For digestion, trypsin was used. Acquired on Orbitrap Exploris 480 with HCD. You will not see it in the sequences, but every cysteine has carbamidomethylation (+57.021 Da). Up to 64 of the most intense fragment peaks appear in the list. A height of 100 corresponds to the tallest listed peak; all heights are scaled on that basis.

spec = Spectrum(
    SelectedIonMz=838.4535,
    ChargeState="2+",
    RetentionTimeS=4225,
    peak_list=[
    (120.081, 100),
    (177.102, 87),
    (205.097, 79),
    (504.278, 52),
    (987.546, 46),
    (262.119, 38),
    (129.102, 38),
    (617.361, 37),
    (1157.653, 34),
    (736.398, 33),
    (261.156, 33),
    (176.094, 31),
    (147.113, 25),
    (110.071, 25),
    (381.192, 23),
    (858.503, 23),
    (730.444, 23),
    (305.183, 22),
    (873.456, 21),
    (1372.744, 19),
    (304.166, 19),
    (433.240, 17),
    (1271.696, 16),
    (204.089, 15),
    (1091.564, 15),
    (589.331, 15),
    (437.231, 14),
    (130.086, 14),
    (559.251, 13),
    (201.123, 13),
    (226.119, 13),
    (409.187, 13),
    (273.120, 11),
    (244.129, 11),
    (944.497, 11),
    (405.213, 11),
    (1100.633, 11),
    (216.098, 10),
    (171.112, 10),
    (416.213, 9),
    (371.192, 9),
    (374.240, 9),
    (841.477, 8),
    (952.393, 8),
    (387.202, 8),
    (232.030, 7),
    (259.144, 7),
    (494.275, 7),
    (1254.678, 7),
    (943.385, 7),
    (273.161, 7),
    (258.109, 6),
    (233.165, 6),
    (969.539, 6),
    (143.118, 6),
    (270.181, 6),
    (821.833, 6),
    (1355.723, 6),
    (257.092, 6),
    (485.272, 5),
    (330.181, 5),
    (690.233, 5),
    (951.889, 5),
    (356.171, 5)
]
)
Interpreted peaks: y1 +K 147.113 | y3 +GT 305.183 | y4 +Q 433.240 | y5 +A 504.278 | y6 +I 617.361 | y7 +I 730.444 | y8 +Q 858.503 | y9 +E 987.546 | y9^2 494.275 | y10 +L 1100.633 | y11 +G 1157.653 | y12 +N 1271.696 | y13 +T 1372.744 | b2 +GF 205.097 | b3 +V 304.166 | b4 +T 405.213 | y1-H2O 129.102 | y1-NH3 130.086 | y4-NH3 416.213 | y8-NH3 841.477 | y9-H2O 969.539 | y9-H2O^2 485.272 | y12-NH3 1254.678 | y13-NH3 1355.723 | b4-H2O 387.202 | b6-NH3 559.251 | a2 177.102 | internal-GL-CO 143.118 | internal-GL 171.112 | internal-VT 201.123 | internal-TN 216.098 | internal-EQ 258.109 | internal-TNG 273.120 | internal-LEQ 371.192 | Imm-F 120.081
Assignment: GFVTNGLEQIIAQGTK
Conf.: 99%
PTMs: none
Molecular formula: C74H122N20O24
Calculated mass: 1674.8941 Da
Precursor error: -1.0 ppm
Share of listed intensity explained: 67%
Order taken from the database: G1-F2, G14-T15